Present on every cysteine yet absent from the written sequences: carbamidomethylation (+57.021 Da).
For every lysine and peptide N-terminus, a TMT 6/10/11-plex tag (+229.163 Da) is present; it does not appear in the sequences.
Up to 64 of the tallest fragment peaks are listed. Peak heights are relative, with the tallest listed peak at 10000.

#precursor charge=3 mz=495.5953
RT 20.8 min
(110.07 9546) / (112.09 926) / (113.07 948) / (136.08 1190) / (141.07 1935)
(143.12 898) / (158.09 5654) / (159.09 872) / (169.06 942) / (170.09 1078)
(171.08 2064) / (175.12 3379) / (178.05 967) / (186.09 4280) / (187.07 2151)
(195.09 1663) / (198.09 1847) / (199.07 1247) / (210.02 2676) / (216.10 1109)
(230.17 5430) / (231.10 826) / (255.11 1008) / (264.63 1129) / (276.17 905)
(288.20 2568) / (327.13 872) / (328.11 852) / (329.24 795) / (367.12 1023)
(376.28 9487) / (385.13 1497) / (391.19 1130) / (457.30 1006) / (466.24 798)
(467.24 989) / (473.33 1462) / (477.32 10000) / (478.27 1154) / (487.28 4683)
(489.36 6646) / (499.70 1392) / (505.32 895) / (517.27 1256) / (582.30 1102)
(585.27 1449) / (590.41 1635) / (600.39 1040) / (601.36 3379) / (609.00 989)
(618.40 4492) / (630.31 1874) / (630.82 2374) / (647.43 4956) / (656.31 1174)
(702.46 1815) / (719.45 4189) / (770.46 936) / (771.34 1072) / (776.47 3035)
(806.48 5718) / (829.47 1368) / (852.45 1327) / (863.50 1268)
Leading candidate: VQSGLDAGHSER (confidence 0.99)
Mods: only the fixed ones
Calculated mass: 1483.7582 Da
Error: +3.9 ppm
Cleavages seen: 9 of 11
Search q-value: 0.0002
Protein match: Alpha-crystallin A chain (Cryaa, P24622)
Protein positions: 169-180
Organism: Mus musculus
Residues the ladder does not order: S3-G4, S10-E11
Fragment ions:
110.07  Imm-H
112.09  Imm-R-NH3
158.09  y1-NH3
175.12  y1
230.17  cleaved tag
264.63  y4²⁺
329.24  b1
391.19  y3
457.30  b2
582.30  b10-H2O²⁺
585.27  y5
601.36  b4
656.31  y6
771.34  y7
829.47  b6

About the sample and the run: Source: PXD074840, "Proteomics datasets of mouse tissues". Sample origin: Mus musculus. Sample conditions: strain: C57BL/6N; sex: male and female mixed in TMT set. Protein digestion was performed with trypsin. The spectra come from Orbitrap Exploris 240, and fragmentation was by HCD.